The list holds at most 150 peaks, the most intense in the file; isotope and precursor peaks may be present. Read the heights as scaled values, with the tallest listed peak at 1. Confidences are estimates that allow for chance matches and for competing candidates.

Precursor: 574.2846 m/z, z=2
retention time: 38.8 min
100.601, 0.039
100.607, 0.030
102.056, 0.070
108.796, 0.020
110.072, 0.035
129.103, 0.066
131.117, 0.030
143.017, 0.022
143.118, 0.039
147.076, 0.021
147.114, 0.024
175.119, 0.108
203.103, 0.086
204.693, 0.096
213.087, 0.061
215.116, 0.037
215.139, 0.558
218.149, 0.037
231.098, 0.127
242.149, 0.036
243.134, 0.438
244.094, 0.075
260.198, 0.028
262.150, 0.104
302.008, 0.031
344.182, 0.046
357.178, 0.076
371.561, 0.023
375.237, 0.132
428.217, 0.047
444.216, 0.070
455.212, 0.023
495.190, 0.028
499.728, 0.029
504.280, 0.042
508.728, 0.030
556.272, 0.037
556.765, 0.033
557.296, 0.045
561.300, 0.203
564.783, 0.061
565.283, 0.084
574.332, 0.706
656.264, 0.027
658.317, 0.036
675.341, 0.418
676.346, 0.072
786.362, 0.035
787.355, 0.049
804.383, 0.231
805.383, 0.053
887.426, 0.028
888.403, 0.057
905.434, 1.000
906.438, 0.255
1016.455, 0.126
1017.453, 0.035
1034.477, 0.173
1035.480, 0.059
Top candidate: LQ(+0.98)TENGELSR
Conf.: near certain
Other contenders: none in contention
Mods: deamidation on Q2; Elemental formula: C46H78N14O20; Share of listed intensity explained: 71%; Bonds covered: 9 of 9
Interpreted peaks: 175.119 y1, 262.150 y2, 375.237 y3, 504.280 y4, 561.300 y5, 675.341 y6, 804.383 y7, 905.434 y8, 1034.477 y9, 243.134 b2, 344.182 b3, 658.317 y6-NH3, 787.355 y7-NH3, 887.426 y8-H2O, 888.403 y8-NH3, 444.216 y8-H2O²⁺, 455.212 b4-H2O, 215.139 a2, 565.283 p-H2O²⁺, 203.103 internal Q(+0.98)T-CO, 213.087 internal Q(+0.98)T-H2O, 231.098 internal Q(+0.98)T, 244.094 internal EN, 102.056 immonium E, 676.346 y6 isotope, 805.383 y7 isotope, 906.438 y8 isotope, 1035.480 y9 isotope

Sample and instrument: Source species: Homo sapiens. Sample conditions: run type: pooled QC; method: Q Exactive HF-X, label-free data-dependent acquisition, unfractionated. The sample was digested using trypsin. MS2 fragmentation method: HCD.